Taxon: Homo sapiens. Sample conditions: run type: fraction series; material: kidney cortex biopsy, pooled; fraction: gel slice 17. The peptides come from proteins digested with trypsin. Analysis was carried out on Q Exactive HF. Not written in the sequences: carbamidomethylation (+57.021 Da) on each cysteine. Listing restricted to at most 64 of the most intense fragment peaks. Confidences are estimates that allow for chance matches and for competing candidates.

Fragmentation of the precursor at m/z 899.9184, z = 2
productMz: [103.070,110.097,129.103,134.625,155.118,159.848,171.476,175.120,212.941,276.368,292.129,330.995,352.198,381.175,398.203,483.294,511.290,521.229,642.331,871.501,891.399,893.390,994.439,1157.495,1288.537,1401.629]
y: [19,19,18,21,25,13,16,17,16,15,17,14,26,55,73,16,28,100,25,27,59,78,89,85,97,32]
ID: (+26)-KGADIMYTGTVDCWR (fairly confident, 85%)
PTMs: an acetaldehyde adduct on the N-terminus
Mass error: +2.5 ppm
Explained intensity: 78%
Backbone bonds with an ion: 8 of 14
Measured neutral mass: 1797.822 Da
Order not fixed by the main ion series: G2-D4, G9-D12, C13-W14
Explained peaks:
155.118,b1
175.120,y1
381.175,b4-17
398.203,b4
483.294,a5
511.290,b5
521.229,y3
642.331,b6
891.399,prec-17^2+
893.390,y7
994.439,y8
1157.495,y9
1288.537,y10
1401.629,y11